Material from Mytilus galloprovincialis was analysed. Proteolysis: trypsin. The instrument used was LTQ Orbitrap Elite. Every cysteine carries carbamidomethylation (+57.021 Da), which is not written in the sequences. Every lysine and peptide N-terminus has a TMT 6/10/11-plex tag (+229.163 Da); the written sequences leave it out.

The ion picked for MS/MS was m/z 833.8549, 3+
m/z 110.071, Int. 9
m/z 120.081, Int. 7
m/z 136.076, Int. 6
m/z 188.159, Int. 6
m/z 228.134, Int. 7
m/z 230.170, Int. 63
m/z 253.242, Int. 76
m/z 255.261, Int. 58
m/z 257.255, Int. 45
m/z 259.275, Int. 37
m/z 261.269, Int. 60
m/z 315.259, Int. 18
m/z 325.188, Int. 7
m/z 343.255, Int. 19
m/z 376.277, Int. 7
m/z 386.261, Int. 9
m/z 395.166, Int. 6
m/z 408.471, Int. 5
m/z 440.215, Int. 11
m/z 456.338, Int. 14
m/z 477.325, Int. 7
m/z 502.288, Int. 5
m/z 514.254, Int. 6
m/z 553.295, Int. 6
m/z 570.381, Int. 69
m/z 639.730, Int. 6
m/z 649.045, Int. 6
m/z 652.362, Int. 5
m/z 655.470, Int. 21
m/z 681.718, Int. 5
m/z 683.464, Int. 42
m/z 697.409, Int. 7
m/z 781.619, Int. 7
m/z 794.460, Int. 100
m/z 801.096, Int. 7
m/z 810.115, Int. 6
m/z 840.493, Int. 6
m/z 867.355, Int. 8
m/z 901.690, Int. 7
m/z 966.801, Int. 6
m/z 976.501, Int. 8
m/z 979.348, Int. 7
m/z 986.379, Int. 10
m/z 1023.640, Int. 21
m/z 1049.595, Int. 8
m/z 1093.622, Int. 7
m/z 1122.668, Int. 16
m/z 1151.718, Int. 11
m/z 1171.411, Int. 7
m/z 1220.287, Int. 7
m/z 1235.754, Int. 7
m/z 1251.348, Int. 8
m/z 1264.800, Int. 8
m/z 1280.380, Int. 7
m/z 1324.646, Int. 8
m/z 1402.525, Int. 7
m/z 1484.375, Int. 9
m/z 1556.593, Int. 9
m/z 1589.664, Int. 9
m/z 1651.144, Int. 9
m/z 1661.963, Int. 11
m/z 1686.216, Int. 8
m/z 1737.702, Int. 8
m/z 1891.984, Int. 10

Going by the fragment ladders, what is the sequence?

The precursor m/z of 833.8549 at charge 3+ translates to a neutral mass of 2498.543 Da.

y series, read from the C-terminus, starting from water plus a proton (19.018):
y1 376.277: +357.259 = K(+229.16)
y2 477.325: +101.048 = T
y4 697.409: +220.084 = perhaps G + Y (order unknown)
y5 794.460: +97.051 = P
y6 1151.718: +357.258 = K(+229.16)
y7 1264.800: +113.082 = L/I
End of the y ladder to MH+: 1234.75 = residues left unassigned

Start at 1.007 (a proton) and follow the b series from the N-terminus:
b1 343.255: +342.248 = L/I with the terminal +229.16
b2 456.338: +113.083 = L/I
b3 570.381: +114.043 = N
b4 683.464: +113.083 = L/I
b 1122.668: +439.204 = residues left unassigned
b 1235.754: +113.086 = L/I

Result: LLNL<439.204>LLKP<220.084>TK, incomplete where a mass is shown. L = Leu or Ile.

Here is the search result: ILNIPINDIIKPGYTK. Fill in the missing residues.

Gap 439.204 -> PIND (439.207)
Gap 220.084 -> GY (220.085)
The peptide's calculated mass is 2498.544 Da.

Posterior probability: 99%
Labelled peaks: 136.076 (imm Y), 230.170 (whole tag), 315.259 (a1), 325.188 (int(NIP)), 343.255 (b1), 376.277 (y1), 440.215 (int(PIND)), 456.338 (b2), 477.325 (y2), 553.295 (int(PINDI)), 570.381 (b3), 655.470 (a4), 683.464 (b4), 697.409 (y4), 794.460 (y5), 1122.668 (b8), 1151.718 (y6), 1235.754 (b9), 1264.800 (y7)